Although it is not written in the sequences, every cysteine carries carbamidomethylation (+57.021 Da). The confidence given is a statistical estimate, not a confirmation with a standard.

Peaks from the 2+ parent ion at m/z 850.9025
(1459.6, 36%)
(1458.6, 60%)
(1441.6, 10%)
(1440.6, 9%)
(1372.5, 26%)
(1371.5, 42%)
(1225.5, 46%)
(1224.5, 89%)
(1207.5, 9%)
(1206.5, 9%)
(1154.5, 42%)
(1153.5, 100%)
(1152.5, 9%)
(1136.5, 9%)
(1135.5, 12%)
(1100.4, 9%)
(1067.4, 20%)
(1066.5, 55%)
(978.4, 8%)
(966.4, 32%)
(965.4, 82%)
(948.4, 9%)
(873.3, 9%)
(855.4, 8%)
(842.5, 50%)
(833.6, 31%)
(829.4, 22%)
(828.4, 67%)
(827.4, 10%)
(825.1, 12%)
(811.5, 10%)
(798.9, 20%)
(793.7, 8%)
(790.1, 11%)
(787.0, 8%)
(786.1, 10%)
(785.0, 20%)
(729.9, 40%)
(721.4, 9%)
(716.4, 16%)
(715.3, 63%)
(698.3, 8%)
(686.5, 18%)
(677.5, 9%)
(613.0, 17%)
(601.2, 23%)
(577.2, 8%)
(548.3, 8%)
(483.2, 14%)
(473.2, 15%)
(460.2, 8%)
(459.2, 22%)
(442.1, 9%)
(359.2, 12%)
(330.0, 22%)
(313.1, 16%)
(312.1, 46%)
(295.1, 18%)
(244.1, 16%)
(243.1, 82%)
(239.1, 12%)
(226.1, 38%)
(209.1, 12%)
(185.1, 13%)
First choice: NQSFASTHLNQNSSR(+10) (0.99)
Mods: a heavy SILAC label on R15
Molecular formula: C62[13C]6H107N21[15N]4O26
Error: +0.2 ppm
Share of listed intensity explained: 80%
From protein: Kinesin-like protein KIF20A (KIF20A, O95235)
Position in protein: 365-379
Organism: Homo sapiens
Ion assignments: y1+ 185.1, b2-NH3+ 226.1, b2+ 243.1, b3-H2O+ 312.1, b3+ 330.0, y3+ 359.2, b4-H2O+ 459.2, y4+ 473.2, y8++ 483.2, b5+ 548.3, y10++ 577.2, y5+ 601.2, y11++ 613.0, y12++ 686.5, y6-NH3+ 698.3, y6+ 715.3, y6+ isotope 716.4, y13++ 729.9, y14++ 793.7, y7+ 828.4, y7+ isotope 829.4, b8-H2O+ 855.4, b8+ 873.3, y8-NH3+ 948.4, y8+ 965.4, y8+ isotope 966.4, y9+ 1066.5, y9+ isotope 1067.4, b10+ 1100.4, y10-H2O+ 1135.5, y10+ 1153.5, y10+ isotope 1154.5, y11-H2O+ 1206.5, y11-NH3+ 1207.5, y11+ 1224.5, y11+ isotope 1225.5, y12+ 1371.5, y12+ isotope 1372.5, y13-H2O+ 1440.6, y13-NH3+ 1441.6, y13+ 1458.6, y13+ isotope 1459.6

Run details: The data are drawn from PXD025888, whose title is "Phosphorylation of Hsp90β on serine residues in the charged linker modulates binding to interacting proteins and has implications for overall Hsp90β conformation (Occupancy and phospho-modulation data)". Taxon: Homo sapiens. Data acquired on Orbitrap Fusion. Fragment masses are of low resolution, good to about 0.5 m/z.